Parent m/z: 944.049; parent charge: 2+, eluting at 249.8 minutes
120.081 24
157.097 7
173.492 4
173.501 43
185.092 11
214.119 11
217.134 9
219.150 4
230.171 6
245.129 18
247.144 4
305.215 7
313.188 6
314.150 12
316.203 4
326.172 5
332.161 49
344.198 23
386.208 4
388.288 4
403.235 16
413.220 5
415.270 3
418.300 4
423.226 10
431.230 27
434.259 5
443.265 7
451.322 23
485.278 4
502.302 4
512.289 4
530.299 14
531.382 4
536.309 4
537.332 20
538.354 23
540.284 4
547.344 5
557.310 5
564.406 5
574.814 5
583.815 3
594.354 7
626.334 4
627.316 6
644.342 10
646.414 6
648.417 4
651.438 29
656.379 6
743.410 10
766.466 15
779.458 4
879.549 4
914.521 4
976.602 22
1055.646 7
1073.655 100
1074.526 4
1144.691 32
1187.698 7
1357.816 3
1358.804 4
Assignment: SPFVVNVAPPLDLSK(+304.21) (99%)
Elemental formula: C82[13C]7H144N18[15N]2O24
Theoretical neutral mass: 1886.0838 Da
Protein match: Filamin-C (Flnc, Q8VHX6)
Organism: Mus musculus
Order not fixed by the main ion series: S1-P2
Assigned peaks:
120.081 24 imm(F)
157.097 7 a2
173.492 4 none
173.501 43 none
185.092 11 b2
214.119 11 int VN
217.134 9 int PF-CO
219.150 4 int FV-CO
230.171 6 none
245.129 18 int PF
247.144 4 int FV
305.215 7 tag ion
313.188 6 int VVN
314.150 12 b3-H2O
316.203 4 none
326.172 5 int PLD
332.161 49 b3
344.198 23 int PFV
386.208 4 none
388.288 4 none
403.235 16 a4
413.220 5 b4-H2O
415.270 3 none
418.300 4 none
423.226 10 int PPLD
431.230 27 b4
434.259 5 none
443.265 7 int PFVV
451.322 23 y1
485.278 4 none
502.302 4 a5
512.289 4 b5-H2O
530.299 14 b5
531.382 4 none
536.309 4 int PPLDL
537.332 20 y7²⁺
538.354 23 y2
540.284 4 none
547.344 5 none
557.310 5 int PFVVN
564.406 5 none
574.814 5 none
583.815 3 none
594.354 7 none
626.334 4 b6-H2O
627.316 6 b6-NH3
644.342 10 b6
646.414 6 none
648.417 4 none
651.438 29 y3
656.379 6 int PFVVNV
743.410 10 b7
766.466 15 y4
779.458 4 none
879.549 4 y5
914.521 4 none
976.602 22 y6
1055.646 7 y7-H2O
1073.655 100 y7
1074.526 4 none
1144.691 32 y8
1187.698 7 none
1357.816 3 y10
1358.804 4 none

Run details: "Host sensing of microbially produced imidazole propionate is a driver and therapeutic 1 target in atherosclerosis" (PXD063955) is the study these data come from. Sample source (organism): Mus musculus. Digestion: trypsin. Instrument = Orbitrap Fusion; fragmentation = HCD.